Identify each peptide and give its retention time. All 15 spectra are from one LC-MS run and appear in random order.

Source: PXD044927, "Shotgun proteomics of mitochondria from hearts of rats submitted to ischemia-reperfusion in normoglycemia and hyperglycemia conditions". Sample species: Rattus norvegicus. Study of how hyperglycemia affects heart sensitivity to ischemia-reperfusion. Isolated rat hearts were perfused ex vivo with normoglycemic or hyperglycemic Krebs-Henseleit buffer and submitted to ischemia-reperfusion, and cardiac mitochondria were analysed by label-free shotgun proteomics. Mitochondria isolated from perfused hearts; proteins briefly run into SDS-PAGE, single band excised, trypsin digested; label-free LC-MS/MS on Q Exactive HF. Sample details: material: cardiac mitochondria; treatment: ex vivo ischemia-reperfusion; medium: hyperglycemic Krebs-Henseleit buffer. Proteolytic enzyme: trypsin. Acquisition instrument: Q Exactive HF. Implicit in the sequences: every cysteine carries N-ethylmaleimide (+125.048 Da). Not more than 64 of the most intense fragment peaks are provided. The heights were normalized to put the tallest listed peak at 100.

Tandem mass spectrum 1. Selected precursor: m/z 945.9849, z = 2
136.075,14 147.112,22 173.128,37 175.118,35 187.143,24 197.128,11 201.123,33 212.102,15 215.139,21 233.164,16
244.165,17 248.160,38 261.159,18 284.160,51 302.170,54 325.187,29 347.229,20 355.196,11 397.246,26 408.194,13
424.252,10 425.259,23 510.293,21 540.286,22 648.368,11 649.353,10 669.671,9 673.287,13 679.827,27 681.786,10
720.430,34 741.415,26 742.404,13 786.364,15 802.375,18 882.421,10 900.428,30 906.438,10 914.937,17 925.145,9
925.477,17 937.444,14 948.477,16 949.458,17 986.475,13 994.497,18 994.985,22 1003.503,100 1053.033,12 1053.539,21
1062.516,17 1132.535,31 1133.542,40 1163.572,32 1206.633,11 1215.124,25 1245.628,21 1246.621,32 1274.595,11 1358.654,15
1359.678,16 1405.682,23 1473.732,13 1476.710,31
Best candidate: SITIANQTNCPLYVTK
Chance of being right: 99%
Labelled peaks: {"Y immonium": 136.075, "y1": 147.112, "a2": 173.128, "b2": 201.123, "y2": 248.160, "b3-H2O": 284.160, "b3": 302.170, "y3": 347.229, "b4-H2O": 397.246, "y4": 510.293, "y6": 720.430, "b9-H2O": 925.477, "y7": 948.477, "y8": 1062.516, "y9": 1163.572, "y10-NH3": 1274.595, "y11": 1405.682, "y12": 1476.710}
RT (min): 65.0

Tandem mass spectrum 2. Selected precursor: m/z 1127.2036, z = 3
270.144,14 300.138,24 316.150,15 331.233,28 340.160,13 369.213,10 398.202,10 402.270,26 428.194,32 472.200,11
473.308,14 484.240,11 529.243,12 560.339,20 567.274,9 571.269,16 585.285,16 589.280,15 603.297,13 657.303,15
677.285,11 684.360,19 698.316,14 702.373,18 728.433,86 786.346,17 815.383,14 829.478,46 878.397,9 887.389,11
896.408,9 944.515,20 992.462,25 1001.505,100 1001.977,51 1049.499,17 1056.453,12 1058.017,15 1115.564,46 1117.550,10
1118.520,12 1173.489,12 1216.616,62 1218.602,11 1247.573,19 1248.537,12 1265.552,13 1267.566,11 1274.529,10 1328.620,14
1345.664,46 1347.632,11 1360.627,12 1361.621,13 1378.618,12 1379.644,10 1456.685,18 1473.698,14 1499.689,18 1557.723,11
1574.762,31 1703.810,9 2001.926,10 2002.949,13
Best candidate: ISSVSEVMTDSELPMAQTQETNGDTPASAALAK
Chance of being right: 99%
Labelled peaks: {"b3-H2O": 270.144, "internal PMA": 300.138, "internal VSE": 316.150, "y3": 331.233, "b4-H2O": 369.213, "internal PASAA": 398.202, "y4": 402.270, "internal PMAQ": 428.194, "y5": 473.308, "internal PMAQT": 529.243, "y6": 560.339, "b6-H2O": 585.285, "b6": 603.297, "internal PMAQTQ": 657.303, "b7-H2O": 684.360, "b7": 702.373, "y8": 728.433, "b8-H2O": 815.383, "y9": 829.478, "y10": 944.515, "y20-H2O^2+": 992.462, "b10": 1049.499, "y21^2+": 1058.017, "y12": 1115.564, "b11-H2O": 1118.520, "y13": 1216.616, "b12": 1265.552, "y14-NH3": 1328.620, "y14": 1345.664, "b13-H2O": 1360.627, "b13-H2O M+1": 1361.621, "b13": 1378.618, "y15-NH3": 1456.685, "y15": 1473.698, "y16-NH3": 1557.723, "y16": 1574.762, "y20": 2001.926}
RT (min): 75.0

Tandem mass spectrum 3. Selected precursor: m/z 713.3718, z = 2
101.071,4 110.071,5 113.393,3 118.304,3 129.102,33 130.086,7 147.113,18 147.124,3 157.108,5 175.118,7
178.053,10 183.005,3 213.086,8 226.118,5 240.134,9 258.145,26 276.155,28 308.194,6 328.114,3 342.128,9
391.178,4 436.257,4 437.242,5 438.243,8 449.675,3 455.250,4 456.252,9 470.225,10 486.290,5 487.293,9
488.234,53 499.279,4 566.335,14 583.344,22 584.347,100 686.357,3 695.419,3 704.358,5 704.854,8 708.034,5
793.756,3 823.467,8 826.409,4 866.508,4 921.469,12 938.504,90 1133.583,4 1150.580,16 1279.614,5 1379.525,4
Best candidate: RPQVTLQDPDEK
Chance of being right: 99%
Labelled peaks: {"Q immonium": 101.071, "y1-H2O": 129.102, "y1-NH3": 130.086, "y1": 147.113, "internal DP": 213.086, "internal PQ": 226.118, "y2-H2O": 258.145, "y2": 276.155, "internal DPD": 328.114, "internal PDE": 342.128, "y3": 391.178, "y4-H2O": 470.225, "y4": 488.234, "b6": 695.419, "precursor-H2O^2+": 704.358, "precursor-NH3^2+": 704.854, "b8-NH3": 921.469, "b8": 938.504, "b10": 1150.580, "b11": 1279.614}
RT (min): 21.0

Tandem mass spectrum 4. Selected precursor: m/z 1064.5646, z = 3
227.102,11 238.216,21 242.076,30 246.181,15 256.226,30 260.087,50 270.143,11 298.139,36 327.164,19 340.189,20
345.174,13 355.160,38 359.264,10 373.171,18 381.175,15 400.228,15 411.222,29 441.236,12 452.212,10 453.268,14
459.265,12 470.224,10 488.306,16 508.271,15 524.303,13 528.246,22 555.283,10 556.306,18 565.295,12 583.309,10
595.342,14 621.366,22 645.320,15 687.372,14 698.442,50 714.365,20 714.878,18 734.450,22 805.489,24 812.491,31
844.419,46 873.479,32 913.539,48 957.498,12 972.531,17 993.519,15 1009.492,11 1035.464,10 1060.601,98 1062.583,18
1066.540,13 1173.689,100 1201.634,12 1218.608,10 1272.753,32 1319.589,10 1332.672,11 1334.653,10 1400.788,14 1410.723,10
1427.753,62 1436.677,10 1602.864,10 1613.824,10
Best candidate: DGSIPLPAEILAGGCAGGSQVIFTNPLEIVK
Chance of being right: 99%
Labelled peaks: {"b3-H2O": 242.076, "y2": 246.181, "b3": 260.087, "internal PAE": 298.139, "internal PLE": 340.189, "a4": 345.174, "b4-H2O": 355.160, "y3": 359.264, "b4": 373.171, "internal LPAE": 411.222, "b5-H2O": 452.212, "internal PLEI": 453.268, "b5": 470.224, "y4": 488.306, "internal PLPAE": 508.271, "internal PAEIL": 524.303, "b6-H2O": 565.295, "b6": 583.309, "internal PAEILA": 595.342, "y6": 698.442, "y7": 812.491, "y8": 913.539, "b10": 993.519, "y9": 1060.601, "y10": 1173.689, "y11": 1272.753}
RT (min): 90.9

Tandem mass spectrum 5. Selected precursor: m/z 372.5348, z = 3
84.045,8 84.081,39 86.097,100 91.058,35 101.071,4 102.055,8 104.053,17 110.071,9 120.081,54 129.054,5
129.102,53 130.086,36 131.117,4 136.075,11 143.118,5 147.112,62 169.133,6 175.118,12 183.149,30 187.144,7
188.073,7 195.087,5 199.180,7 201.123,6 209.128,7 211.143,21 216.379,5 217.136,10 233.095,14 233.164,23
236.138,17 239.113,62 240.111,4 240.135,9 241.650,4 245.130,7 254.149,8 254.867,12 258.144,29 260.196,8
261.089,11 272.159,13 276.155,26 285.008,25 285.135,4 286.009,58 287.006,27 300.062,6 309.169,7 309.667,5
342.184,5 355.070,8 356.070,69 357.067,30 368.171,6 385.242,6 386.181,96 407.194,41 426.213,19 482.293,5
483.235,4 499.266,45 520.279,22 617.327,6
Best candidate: THFLPLMEK
Chance of being right: 99%
Labelled peaks: {"E-H2O immonium": 84.045, "K-NH3 immonium": 84.081, "L/I immonium": 86.097, "E immonium": 102.055, "M immonium": 104.053, "H immonium": 110.071, "F immonium": 120.081, "y1-H2O": 129.102, "y1-NH3": 130.086, "y1": 147.112, "internal LP-CO": 183.149, "internal LP": 211.143, "internal LM-CO": 217.136, "internal ME-CO": 233.095, "b2": 239.113, "internal LM": 245.130, "y2-H2O": 258.144, "internal ME": 261.089, "y2": 276.155, "internal HF": 285.135, "y5^2+": 309.169, "internal PLM": 342.184, "b3-H2O": 368.171, "b3": 386.181, "y3": 407.194, "b4": 499.266, "y4": 520.279, "y5": 617.327}
RT (min): 44.9

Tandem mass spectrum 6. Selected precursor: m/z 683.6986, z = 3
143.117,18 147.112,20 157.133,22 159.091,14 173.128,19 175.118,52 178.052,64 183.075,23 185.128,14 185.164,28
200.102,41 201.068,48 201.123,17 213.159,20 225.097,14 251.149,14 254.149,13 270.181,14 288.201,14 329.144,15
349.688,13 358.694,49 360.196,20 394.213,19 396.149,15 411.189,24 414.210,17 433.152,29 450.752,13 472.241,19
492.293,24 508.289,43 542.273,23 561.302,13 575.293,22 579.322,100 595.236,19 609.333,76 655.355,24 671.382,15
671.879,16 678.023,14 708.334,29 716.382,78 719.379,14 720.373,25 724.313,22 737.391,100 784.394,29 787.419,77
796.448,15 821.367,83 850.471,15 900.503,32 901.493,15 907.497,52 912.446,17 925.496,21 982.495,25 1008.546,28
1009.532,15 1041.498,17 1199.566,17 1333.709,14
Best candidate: AQEEHIKEALLAHSFLGR
Chance of being right: 99%
Labelled peaks: {"y1": 175.118, "b2-NH3": 183.075, "b2": 200.102, "b3": 329.144, "y6-H2O^2+": 349.688, "y6^2+": 358.694, "y7^2+": 394.213, "internal EEH": 396.149, "y8^2+": 450.752, "y4": 492.293, "internal EHIK": 508.289, "b10^2+": 575.293, "y5": 579.322, "y12^2+": 671.382, "y12^2+ M+1": 671.879, "precursor-NH3^3+": 678.023, "b6": 708.334, "y6": 716.382, "y7": 787.419, "y14^2+": 796.448, "y8": 900.503, "y16^2+": 925.496, "b12": 1333.709}
RT (min): 49.7

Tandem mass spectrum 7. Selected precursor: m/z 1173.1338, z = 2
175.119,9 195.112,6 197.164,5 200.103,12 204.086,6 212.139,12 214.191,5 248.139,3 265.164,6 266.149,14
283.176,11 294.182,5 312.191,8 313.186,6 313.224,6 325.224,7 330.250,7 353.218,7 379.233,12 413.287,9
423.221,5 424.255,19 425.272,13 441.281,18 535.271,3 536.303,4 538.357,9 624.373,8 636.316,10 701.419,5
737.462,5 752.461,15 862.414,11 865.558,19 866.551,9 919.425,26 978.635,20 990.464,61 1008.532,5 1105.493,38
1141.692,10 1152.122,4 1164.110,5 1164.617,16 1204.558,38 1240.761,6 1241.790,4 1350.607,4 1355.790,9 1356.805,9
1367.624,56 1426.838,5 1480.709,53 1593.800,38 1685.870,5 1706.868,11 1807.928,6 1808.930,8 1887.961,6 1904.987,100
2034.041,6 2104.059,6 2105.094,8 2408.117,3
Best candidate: KIAQPTLLLYVDAGPETMTQR
Chance of being right: 99%
Labelled peaks: {"y1": 175.119, "internal AQ": 200.103, "a2": 214.191, "internal PTL-H2O": 294.182, "internal PTL": 312.191, "internal IAQ": 313.186, "b3": 313.224, "a4": 413.287, "b4-NH3": 424.255, "b4": 441.281, "y4": 535.271, "internal PTLLL": 538.357, "y5": 636.316, "internal PTLLLY": 701.419, "b7": 752.461, "y7": 862.414, "b8": 865.558, "y8": 919.425, "b9": 978.635, "y9": 990.464, "y10": 1105.493, "b10": 1141.692, "precursor-H2O^2+": 1164.110, "precursor-NH3^2+": 1164.617, "y11": 1204.558, "b11": 1240.761, "y12-NH3": 1350.607, "b12": 1355.790, "b12 M+1": 1356.805, "y12": 1367.624, "b13": 1426.838, "y13": 1480.709, "y14": 1593.800, "y15": 1706.868, "y16": 1807.928, "y16 M+1": 1808.930, "y17-NH3": 1887.961, "y17": 1904.987, "y19": 2104.059}
RT (min): 71.0

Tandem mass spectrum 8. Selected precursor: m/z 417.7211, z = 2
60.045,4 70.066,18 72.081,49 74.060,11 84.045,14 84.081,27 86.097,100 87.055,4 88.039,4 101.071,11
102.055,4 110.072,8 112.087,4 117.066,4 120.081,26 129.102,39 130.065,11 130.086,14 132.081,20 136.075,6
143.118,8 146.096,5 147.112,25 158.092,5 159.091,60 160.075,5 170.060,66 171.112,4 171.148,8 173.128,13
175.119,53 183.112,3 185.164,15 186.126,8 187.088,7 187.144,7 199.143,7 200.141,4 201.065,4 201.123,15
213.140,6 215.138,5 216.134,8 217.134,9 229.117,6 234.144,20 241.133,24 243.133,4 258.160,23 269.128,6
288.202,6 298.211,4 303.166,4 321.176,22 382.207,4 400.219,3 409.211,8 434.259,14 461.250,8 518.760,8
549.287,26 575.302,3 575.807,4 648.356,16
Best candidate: WVDLSSK
Chance of being right: 99%
Labelled peaks: {"S immonium": 60.045, "V immonium": 72.081, "K-NH3 immonium": 84.081, "L/I immonium": 86.097, "D immonium": 88.039, "y1-H2O": 129.102, "y1-NH3": 130.086, "y1": 147.112, "W immonium": 159.091, "internal LS-CO": 173.128, "internal LS-H2O": 183.112, "internal LS": 201.123, "y2-H2O": 216.134, "internal DL": 229.117, "y2": 234.144, "a2": 258.160, "y3-H2O": 303.166, "y3": 321.176, "precursor-NH3^2+": 409.211, "y4": 434.259, "y5": 549.287, "y6": 648.356}
RT (min): 35.3

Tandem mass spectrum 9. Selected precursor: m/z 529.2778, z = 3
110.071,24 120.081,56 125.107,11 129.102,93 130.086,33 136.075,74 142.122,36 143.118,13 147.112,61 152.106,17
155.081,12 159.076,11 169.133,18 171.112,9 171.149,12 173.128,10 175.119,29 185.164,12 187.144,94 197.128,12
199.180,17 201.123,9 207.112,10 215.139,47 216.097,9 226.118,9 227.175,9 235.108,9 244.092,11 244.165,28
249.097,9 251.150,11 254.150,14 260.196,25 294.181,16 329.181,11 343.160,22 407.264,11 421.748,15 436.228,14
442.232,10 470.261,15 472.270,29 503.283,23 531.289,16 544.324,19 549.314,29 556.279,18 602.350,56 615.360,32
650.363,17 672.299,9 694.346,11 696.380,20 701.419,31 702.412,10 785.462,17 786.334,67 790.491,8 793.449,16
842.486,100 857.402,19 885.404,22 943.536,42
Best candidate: DDVRDANVVVNELK
Chance of being right: 99%
Labelled peaks: {"y1-H2O": 129.102, "y1-NH3": 130.086, "y1": 147.112, "b4-NH3^2+": 235.108, "y2": 260.196, "internal VNE": 343.160, "internal VVNE": 442.232, "y4": 503.283, "y5": 602.350, "b6": 672.299, "y6": 701.419, "b7": 786.334, "b8": 885.404}
RT (min): 50.1

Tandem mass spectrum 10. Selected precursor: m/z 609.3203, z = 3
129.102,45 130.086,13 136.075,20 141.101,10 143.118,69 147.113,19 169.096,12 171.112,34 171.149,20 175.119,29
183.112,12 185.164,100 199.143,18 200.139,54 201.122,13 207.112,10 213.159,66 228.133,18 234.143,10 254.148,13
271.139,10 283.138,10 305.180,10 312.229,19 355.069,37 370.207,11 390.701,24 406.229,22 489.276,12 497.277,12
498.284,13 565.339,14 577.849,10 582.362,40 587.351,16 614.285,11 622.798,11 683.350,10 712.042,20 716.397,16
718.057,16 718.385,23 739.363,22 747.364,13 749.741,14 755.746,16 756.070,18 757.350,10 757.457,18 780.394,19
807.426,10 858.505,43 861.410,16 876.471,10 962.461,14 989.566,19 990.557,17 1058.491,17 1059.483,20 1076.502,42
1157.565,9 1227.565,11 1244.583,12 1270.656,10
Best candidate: VIVVGNPANTNCLTASK
Chance of being right: 99%
Labelled peaks: {"y1-H2O": 129.102, "y1-NH3": 130.086, "y1": 147.113, "a2": 185.164, "b2": 213.159, "y2": 234.143, "internal VGN": 271.139, "internal NPA": 283.138, "y3": 305.180, "b3": 312.229, "internal VVGN": 370.207, "y4": 406.229, "b6-NH3": 565.339, "b6": 582.362, "y11-NH3^2+": 614.285, "y11^2+": 622.798, "y6": 747.364, "y7": 861.410, "y8": 962.461, "y9-H2O": 1058.491, "y9-NH3": 1059.483, "y9": 1076.502, "y11-NH3": 1227.565, "y11": 1244.583}
RT (min): 58.5

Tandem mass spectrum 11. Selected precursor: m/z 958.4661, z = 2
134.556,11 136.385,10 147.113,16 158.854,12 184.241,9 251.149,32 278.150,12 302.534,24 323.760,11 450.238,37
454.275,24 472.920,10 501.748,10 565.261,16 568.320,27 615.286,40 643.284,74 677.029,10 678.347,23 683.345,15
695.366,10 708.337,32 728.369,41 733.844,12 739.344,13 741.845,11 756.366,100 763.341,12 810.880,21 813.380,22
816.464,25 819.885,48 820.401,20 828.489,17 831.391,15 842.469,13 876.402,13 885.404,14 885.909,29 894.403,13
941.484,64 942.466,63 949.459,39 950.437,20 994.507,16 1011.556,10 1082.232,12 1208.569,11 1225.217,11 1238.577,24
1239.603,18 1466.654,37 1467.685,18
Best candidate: LHERGDASKEDIDTAMK
Chance of being right: 99%
Labelled peaks: {"y1": 147.113, "b2": 251.149, "y2": 278.150, "y4": 450.238, "y5": 565.261, "y6": 678.347, "b6": 708.337, "b13^2+": 733.844, "b15-H2O^2+": 810.880, "b15^2+": 819.885, "b16-H2O^2+": 876.402, "b16^2+": 885.404, "b16^2+ M+1": 885.909, "precursor-H2O^2+": 949.459, "b9": 994.507, "y11": 1208.569, "b11": 1238.577}
RT (min): 14.1

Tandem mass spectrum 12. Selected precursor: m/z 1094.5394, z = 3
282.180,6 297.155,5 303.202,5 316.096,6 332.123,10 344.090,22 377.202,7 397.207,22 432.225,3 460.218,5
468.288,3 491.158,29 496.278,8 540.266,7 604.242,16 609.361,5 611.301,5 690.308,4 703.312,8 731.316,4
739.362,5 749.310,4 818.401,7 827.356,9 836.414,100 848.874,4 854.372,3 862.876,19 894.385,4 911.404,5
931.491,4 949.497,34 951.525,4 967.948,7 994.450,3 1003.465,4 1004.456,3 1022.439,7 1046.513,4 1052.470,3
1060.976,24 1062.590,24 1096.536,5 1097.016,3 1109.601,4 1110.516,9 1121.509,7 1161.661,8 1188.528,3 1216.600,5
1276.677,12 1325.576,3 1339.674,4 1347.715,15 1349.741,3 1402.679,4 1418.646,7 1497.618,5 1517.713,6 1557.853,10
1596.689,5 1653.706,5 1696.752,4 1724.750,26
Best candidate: DCFIVYQGHHGDVGAPIADVILPGAAYTEK
Chance of being right: 99%
Labelled peaks: {"internal API": 282.180, "internal PGAA": 297.155, "a2": 316.096, "b2": 344.090, "y3": 377.202, "internal PIAD": 397.207, "internal PGAAY": 460.218, "b3": 491.158, "internal PIADV": 496.278, "y4": 540.266, "b4": 604.242, "internal PIADVI": 609.361, "y5": 611.301, "b5": 703.312, "y7": 739.362, "b12^2+": 749.310, "y8-H2O": 818.401, "b14^2+": 827.356, "y8": 836.414, "b15-NH3^2+": 854.372, "b15^2+": 862.876, "b16^2+": 911.404, "y9-H2O": 931.491, "y9": 949.497, "b17^2+": 967.948, "b18^2+": 1003.465, "b19-NH3^2+": 1052.470, "b19^2+": 1060.976, "y10": 1062.590, "b20^2+": 1110.516, "y11": 1161.661, "y12": 1276.677, "b10": 1325.576, "y26^2+": 1339.674, "y13": 1347.715, "b12": 1497.618, "y15": 1557.853, "b13": 1596.689, "b14": 1653.706, "a15": 1696.752, "b15": 1724.750}
RT (min): 80.5

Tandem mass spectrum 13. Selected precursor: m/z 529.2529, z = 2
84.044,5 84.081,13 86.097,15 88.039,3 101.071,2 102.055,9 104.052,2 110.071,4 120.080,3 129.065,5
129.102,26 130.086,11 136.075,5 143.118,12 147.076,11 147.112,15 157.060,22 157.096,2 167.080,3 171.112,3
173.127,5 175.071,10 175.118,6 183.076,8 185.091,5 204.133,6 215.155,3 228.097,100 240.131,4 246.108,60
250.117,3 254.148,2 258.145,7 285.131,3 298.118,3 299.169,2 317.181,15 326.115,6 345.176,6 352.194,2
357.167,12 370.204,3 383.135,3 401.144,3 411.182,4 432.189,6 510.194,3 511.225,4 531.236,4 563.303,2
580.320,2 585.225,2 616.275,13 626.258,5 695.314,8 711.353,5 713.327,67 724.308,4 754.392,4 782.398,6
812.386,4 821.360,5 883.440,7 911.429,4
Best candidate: SSAVPSPCGK
Chance of being right: 99%
Labelled peaks: {"K-NH3 immonium": 84.081, "y1-H2O": 129.102, "y1-NH3": 130.086, "internal AV-CO": 143.118, "a2": 147.076, "y1": 147.112, "b2-H2O": 157.060, "internal PS-CO": 157.096, "internal PS-H2O": 167.080, "internal AV": 171.112, "b2": 175.071, "internal PS": 185.091, "y2": 204.133, "b3-H2O": 228.097, "internal SAV-H2O": 240.131, "b3": 246.108, "internal SAV": 258.145, "a4": 317.181, "internal PC": 326.115, "b4": 345.176, "y6^2+": 357.167, "internal PCG": 383.135, "y3": 432.189, "y5": 616.275, "y6-H2O": 695.314, "y6": 713.327, "y8": 883.440}
RT (min): 30.8

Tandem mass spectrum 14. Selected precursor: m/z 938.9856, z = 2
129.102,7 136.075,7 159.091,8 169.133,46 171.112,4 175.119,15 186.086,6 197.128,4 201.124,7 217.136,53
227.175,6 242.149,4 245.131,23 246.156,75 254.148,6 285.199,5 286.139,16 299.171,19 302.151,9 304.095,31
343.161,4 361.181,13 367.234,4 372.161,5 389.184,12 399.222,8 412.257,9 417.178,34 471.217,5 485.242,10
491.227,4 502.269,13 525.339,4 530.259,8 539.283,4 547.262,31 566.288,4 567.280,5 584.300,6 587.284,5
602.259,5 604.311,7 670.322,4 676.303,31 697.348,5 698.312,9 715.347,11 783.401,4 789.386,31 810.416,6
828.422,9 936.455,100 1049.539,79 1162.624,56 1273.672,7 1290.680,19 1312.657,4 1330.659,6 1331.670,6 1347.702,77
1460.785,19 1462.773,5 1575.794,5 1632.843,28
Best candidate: LMGDLGQLIFLEWDAR
Chance of being right: 99%
Labelled peaks: {"W immonium": 159.091, "internal LG": 171.112, "y1": 175.119, "internal GQ": 186.086, "a2": 217.136, "internal LI": 227.175, "internal QL": 242.149, "b2": 245.131, "y2": 246.156, "internal GDL": 286.139, "internal LGQ": 299.171, "b3": 302.151, "internal MGD": 304.095, "internal GDLG": 343.161, "y3": 361.181, "a4": 389.184, "internal LGQL": 412.257, "b4": 417.178, "a5": 502.269, "b5": 530.259, "y4": 547.262, "b6": 587.284, "y5": 676.303, "b7-NH3": 698.312, "b7": 715.347, "y6": 789.386, "b8-H2O": 810.416, "b8": 828.422, "y7": 936.455, "y8": 1049.539, "y9": 1162.624, "y10": 1290.680, "y11": 1347.702, "y12": 1460.785, "y14": 1632.843}
RT (min): 89.1

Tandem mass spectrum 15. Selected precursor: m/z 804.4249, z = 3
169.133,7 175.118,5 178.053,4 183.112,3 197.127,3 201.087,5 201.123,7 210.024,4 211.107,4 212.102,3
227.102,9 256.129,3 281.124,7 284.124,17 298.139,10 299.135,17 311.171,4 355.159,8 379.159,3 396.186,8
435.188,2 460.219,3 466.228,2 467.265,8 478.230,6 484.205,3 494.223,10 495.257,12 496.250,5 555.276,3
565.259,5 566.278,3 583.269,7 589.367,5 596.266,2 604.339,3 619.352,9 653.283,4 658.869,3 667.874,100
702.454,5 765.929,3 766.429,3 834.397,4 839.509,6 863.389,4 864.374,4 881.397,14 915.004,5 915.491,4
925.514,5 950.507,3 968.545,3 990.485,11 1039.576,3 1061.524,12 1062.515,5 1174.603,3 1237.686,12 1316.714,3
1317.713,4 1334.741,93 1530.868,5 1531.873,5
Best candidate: EVGPEAPSNPVPPTAEHLSLTIR
Chance of being right: 99%
Labelled peaks: {"internal PV-CO": 169.133, "y1": 175.118, "internal PV": 197.127, "internal EA": 201.087, "a2": 201.123, "b2-H2O": 211.107, "internal NP": 212.102, "internal PE": 227.102, "internal APS": 256.129, "internal PSN-H2O": 281.124, "internal GPE": 284.124, "internal PEA": 298.139, "internal PSN": 299.135, "internal NPV": 311.171, "internal GPEA": 355.159, "internal PSNP": 396.186, "b5-H2O": 494.223, "internal PSNPV": 495.257, "a6": 555.276, "b6-H2O": 565.259, "b6": 583.269, "y5": 589.367, "internal PEAPSN": 596.266, "y11^2+": 619.352, "y12-H2O^2+": 658.869, "y12^2+": 667.874, "y6": 702.454, "y14^2+": 765.929, "y14^2+ M+1": 766.429, "y7": 839.509, "b9-H2O": 863.389, "b9-NH3": 864.374, "b9": 881.397, "y17^2+": 915.004, "y18^2+": 950.507, "y8": 968.545, "y9": 1039.576, "b21^2+": 1062.515, "y11": 1237.686, "y12-H2O": 1316.714, "y12-NH3": 1317.713, "y12": 1334.741, "y14": 1530.868, "y14 M+1": 1531.873}
RT (min): 59.1